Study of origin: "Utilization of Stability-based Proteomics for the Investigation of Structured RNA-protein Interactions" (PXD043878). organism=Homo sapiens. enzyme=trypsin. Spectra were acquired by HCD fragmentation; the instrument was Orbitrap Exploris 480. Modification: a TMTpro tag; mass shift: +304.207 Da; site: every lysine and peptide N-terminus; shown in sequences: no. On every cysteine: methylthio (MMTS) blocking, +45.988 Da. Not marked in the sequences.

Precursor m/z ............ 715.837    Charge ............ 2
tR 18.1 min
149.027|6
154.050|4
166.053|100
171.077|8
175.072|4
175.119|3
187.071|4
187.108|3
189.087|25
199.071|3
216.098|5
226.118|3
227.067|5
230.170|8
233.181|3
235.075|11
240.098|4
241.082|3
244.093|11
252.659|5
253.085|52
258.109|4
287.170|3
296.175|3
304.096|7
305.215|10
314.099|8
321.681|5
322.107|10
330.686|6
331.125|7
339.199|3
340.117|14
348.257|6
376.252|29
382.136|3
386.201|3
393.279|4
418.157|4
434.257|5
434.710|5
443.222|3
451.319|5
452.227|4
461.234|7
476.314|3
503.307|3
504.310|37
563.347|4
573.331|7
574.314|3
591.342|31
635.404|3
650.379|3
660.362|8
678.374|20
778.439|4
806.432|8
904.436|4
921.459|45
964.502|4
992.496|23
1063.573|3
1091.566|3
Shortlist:
- AQSSQDAVSSM[Oxidation] (99%)
Chemical formula: C50[13C]7H96N14[15N]2O24S
Monoisotopic mass: 1429.6680 Da
Bond coverage: 10 of 10
Taxon: Homo sapiens
Order not shown by the fragments: none
Interpreted peaks:
mz,ion
166.05,y1
253.09,y2
921.46,b6
504.31,b2
591.34,b3
376.25,b1
189.09,y2-CH4SO
992.50,b7
678.37,b4
340.12,y3
244.09,int QD
235.08,y2-H2O
305.22,intact tag
322.11,y3-H2O
806.43,b5
660.36,b4-H2O
331.13,int SQD
573.33,b3-H2O
348.26,a1
216.10,int QS
964.50,a7
175.07,int SS
418.16,int SSQD
563.35,a3
187.07,int DA
904.44,b6-NH3
778.44,a5
476.31,a2
1091.57,b8
1063.57,a8
650.38,a4
187.11,int VS
574.31,b3-NH3